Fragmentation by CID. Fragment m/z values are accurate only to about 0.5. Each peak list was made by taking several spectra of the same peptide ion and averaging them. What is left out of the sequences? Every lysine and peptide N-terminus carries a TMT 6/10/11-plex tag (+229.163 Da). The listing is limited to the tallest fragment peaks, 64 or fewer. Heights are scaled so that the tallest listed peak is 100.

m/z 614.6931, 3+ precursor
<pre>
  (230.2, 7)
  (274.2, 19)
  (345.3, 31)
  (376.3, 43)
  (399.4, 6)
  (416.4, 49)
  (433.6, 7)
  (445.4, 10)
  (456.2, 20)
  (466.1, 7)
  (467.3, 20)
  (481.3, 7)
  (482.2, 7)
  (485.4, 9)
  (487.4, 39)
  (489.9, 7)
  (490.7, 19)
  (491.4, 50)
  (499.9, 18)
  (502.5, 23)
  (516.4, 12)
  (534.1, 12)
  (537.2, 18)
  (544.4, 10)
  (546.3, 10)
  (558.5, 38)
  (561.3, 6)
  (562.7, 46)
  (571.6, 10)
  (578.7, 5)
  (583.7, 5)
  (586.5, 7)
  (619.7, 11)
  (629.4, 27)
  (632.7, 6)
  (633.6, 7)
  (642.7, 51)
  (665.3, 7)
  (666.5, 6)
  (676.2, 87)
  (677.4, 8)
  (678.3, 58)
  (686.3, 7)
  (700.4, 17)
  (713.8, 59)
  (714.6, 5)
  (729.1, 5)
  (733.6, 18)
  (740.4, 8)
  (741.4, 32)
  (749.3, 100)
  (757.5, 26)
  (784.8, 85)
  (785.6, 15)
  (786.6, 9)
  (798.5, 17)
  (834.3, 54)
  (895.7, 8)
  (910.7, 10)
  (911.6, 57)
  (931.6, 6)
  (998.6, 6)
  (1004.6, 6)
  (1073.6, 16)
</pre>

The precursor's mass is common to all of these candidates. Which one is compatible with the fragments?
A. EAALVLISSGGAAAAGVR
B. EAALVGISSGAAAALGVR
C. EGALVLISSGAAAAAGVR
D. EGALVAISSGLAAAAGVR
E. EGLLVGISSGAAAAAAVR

E, that is, EGLLVGISSGAAAAAAVR.

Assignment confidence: 99%
Assignments:
| m/z | ion |
|---|---|
| 274.2 | y2+ |
| 345.3 | y3+ |
| 487.4 | y5+ |
| 558.5 | y6+ |
| 629.4 | y7+ |
| 700.4 | y8+ |
| 757.5 | y9+ |
| 931.6 | y11+ |
| 741.4 | b5+ |
| 798.5 | b6+ |
| 911.6 | b7+ |
| 998.6 | b8+ |
| 678.3 | b13++ |
| 749.3 | b15++ |
| 784.8 | b16++ |
| 834.3 | b17++ |
| 733.6 | y17-H2O++ |
| 416.4 | y4+ or b2+ |
| 642.7 | b12++ or b4+ |
| 713.8 | y16++ or b14++ |